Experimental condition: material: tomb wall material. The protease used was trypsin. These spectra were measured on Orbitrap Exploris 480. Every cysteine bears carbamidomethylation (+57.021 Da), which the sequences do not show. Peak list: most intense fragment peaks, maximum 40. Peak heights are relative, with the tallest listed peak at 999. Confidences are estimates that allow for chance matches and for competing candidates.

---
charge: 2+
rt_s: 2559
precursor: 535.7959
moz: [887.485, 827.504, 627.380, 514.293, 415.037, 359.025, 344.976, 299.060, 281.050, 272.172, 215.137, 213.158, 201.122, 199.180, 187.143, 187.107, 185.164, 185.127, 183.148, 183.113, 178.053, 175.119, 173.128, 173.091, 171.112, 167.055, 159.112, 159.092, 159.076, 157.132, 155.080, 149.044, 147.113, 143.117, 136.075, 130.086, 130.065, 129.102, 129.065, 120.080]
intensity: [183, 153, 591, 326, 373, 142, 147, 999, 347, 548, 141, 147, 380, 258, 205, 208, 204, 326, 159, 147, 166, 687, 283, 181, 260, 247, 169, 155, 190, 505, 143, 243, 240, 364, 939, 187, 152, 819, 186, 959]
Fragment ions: 175.119 [y1+] | 272.172 [y2+] | 514.293 [y4+] | 627.380 [y5+] | 827.504 [y7+] | 129.065 [b2+]
Ranked matches:
* AGDSLLLEPR [99%]
Modifications: none; Mass error: +0.4 ppm; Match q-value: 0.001; Order not shown by the fragments: A1-G2, S4-L5, L7-E8